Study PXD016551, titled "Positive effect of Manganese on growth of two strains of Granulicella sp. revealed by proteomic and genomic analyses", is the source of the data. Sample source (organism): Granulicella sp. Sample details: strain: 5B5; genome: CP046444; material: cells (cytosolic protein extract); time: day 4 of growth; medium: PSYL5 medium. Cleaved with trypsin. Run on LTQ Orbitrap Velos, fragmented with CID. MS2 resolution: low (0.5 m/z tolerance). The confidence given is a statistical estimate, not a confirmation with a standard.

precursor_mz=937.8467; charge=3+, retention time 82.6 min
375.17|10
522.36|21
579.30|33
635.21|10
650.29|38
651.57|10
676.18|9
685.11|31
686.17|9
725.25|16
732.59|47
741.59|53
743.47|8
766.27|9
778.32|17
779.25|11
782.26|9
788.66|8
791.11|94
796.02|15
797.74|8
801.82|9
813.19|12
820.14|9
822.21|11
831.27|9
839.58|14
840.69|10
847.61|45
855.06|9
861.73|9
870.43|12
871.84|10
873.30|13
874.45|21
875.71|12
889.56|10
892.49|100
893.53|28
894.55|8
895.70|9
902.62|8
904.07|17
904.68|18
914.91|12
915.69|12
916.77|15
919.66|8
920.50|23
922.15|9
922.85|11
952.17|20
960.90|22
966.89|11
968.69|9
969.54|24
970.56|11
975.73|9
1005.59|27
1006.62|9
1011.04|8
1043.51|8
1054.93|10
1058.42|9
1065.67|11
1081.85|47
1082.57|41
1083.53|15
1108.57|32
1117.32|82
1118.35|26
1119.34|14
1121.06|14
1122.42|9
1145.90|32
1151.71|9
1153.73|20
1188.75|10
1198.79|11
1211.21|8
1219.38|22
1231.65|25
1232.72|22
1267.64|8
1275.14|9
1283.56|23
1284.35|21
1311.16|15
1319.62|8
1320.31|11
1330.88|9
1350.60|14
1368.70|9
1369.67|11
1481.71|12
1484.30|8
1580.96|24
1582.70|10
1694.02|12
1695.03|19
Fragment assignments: -
Suggested sequence: no peptide assigned